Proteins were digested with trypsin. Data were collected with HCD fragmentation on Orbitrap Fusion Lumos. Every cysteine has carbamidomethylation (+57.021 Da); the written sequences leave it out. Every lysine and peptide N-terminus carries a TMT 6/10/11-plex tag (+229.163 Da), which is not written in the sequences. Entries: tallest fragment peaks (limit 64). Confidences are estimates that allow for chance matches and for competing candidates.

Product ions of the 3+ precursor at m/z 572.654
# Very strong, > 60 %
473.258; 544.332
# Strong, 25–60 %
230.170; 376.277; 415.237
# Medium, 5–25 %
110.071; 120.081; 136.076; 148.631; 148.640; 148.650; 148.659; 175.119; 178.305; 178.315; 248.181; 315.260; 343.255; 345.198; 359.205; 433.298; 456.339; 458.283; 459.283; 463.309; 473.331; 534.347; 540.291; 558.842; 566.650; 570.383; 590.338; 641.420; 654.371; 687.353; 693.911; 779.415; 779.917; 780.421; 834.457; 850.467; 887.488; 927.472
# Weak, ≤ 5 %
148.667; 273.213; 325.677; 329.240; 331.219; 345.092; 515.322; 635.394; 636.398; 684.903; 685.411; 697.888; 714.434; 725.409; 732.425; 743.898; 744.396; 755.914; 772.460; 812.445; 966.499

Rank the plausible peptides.
* LLNAMDSAGVRPSR (confidence 0.99)

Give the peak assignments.
m/z 175.119: y1
m/z 230.170: intact tag
m/z 315.260: a1
m/z 343.255: b1
m/z 359.205: y3
m/z 415.237: y8^2
m/z 456.339: b2
m/z 566.650: parent-H2O^3
m/z 570.383: b3
m/z 641.420: b4
m/z 654.371: y6-NH3
m/z 687.353: y13^2
m/z 725.409: y7-NH3
m/z 772.460: b5
m/z 812.445: y8-NH3
m/z 887.488: b6
m/z 927.472: y9-NH3